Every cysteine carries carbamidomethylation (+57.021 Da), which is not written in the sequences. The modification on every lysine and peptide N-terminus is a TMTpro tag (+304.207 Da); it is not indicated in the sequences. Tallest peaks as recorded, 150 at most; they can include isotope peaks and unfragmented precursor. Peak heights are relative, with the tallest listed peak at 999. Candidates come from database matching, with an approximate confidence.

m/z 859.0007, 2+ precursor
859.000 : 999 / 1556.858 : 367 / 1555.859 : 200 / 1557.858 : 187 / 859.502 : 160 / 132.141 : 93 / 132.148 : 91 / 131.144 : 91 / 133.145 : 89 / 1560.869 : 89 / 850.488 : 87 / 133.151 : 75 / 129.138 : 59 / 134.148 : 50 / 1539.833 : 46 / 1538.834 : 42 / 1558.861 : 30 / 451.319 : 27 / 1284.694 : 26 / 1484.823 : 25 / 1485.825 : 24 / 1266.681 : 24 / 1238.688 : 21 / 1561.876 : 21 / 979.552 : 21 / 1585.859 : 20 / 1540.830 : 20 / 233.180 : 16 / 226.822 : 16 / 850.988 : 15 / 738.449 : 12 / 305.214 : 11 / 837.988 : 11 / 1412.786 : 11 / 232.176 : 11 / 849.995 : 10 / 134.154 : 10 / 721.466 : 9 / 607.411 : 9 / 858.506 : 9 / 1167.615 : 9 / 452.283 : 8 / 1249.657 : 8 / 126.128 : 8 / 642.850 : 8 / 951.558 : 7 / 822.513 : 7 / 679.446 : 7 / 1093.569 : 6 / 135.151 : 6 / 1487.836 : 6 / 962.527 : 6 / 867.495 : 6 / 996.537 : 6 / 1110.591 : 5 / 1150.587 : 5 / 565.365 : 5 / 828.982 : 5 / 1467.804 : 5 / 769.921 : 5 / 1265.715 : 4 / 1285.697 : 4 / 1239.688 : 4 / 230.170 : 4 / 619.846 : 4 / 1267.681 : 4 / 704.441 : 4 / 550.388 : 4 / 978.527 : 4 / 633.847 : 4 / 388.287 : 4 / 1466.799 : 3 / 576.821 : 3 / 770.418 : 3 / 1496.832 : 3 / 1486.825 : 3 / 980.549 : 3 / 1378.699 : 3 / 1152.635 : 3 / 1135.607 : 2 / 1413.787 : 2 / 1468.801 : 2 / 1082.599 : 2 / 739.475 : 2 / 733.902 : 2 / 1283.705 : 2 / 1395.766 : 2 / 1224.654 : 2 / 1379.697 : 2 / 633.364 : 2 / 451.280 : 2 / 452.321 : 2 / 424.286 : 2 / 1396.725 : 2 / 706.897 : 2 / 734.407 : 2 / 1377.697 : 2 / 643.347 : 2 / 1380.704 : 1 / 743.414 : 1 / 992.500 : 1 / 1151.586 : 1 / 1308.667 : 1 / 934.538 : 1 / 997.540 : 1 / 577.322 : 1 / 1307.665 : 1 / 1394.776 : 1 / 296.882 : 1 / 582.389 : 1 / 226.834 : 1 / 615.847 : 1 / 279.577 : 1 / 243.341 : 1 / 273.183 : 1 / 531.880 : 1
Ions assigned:
451.319	y1 +K
550.388	y2 +V
607.411	y3 +G
738.449	y4 +M
867.495	y5 +E
996.537	y6 +E
1152.635	y7 +R
576.821	y7(2+)
1265.715	y8 +L
633.364	y8(2+)
452.283	b1 +F
565.365	b2 +L
721.466	b3 +R
979.552	b5 +EE
1110.591	b6 +M
1167.615	b7 +G
1266.681	b8 +V
633.847	b8(2+)
978.527	y6-H2O
1135.607	y7-NH3
704.441	b3-NH3
962.527	b5-NH3
1093.569	b6-NH3
1150.587	b7-NH3
1249.657	b8-NH3
424.286	a1
951.558	a5
1082.599	a6
1238.688	a8
849.995	precursor-H2O(2+)
850.488	precursor-NH3(2+)
859.000	precursor(2+)
305.214	whole tag
126.128	tag reporter
129.138	tag reporter
131.144	tag reporter
132.141	tag reporter
132.148	tag reporter
133.145	tag reporter
133.151	tag reporter
134.148	tag reporter
134.154	tag reporter
135.151	tag reporter
452.321	y1 isotope
577.322	y7(2+) isotope
850.988	precursor-NH3(2+) isotope
859.502	precursor(2+) isotope
980.549	b5 isotope
997.540	y6 isotope
1151.586	b7-NH3 isotope
1239.688	a8 isotope
1267.681	b8 isotope
Peptide candidates:
  FLREEMGVK: near certain
Modified residues: only the fixed ones; Elemental formula: C65[13C]14H131N15[15N]4O20S; Theoretical neutral mass: 1715.9890 Da; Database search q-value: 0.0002; Neutral mass: 1715.987 Da; Stretches of unproven order: none

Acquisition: Peptides were produced with trypsin as the protease. The mass spectrometer used for acquisition was Orbitrap Fusion Lumos.